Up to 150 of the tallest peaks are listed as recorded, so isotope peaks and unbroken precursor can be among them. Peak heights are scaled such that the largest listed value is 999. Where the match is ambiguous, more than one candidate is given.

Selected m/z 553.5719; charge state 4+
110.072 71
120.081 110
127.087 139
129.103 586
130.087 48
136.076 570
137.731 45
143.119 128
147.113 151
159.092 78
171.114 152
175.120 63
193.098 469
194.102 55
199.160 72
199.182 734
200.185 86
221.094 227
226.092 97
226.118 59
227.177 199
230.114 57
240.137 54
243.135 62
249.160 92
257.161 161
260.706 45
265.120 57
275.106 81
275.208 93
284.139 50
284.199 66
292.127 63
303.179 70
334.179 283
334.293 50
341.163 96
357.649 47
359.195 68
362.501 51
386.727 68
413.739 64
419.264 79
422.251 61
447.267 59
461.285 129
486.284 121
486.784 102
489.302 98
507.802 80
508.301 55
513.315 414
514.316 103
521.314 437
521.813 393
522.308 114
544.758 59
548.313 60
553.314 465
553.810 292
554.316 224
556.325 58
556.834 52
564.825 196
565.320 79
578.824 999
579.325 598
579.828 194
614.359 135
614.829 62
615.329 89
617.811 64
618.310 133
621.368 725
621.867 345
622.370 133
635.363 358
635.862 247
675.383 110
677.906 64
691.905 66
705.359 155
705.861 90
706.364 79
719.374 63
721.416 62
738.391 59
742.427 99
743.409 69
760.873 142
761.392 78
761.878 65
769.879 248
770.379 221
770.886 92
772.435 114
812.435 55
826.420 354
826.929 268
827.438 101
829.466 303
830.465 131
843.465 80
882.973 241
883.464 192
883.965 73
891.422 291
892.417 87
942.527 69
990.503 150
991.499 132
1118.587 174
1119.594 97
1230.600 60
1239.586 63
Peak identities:
147.11,y1 +K
489.30,y4 +IQT
675.38,y5 +W
772.44,y6 +P
829.47,y7 +G
942.53,y8 +I
386.73,b6^2
422.25,b7^2 +A
486.28,b8^2 +Q
578.82,b10^2 +AN
635.36,b11^2 +I
691.91,b12^2 +I
129.10,y1-H2O
130.09,y1-NH3
359.20,y3-NH3
812.44,y7-NH3
127.09,b2-NH3^2
413.74,b7-NH3^2
284.20,internal-IIG
341.16,internal-GPW
120.08,imm. F
159.09,imm. W
486.78,b8^2 13C
579.33,b10^2 13C
579.83,b10^2 13C2
635.86,b11^2 13C
830.47,y7 13C
Candidate: LRRQFAAQANIIGPWIQTK
How sure: confident, 99%
PTMs: none
Precursor mass error: +6.7 ppm
Explained intensity: 28%
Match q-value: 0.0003
Observed mass: 2210.258 Da

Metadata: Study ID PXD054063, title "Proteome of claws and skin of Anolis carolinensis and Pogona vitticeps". Organisms in this study: Anolis carolinensis and Pogona vitticeps. Recorded for this sample: material: back skin. Protease used: trypsin. Instrument: Orbitrap Exploris 480, HCD.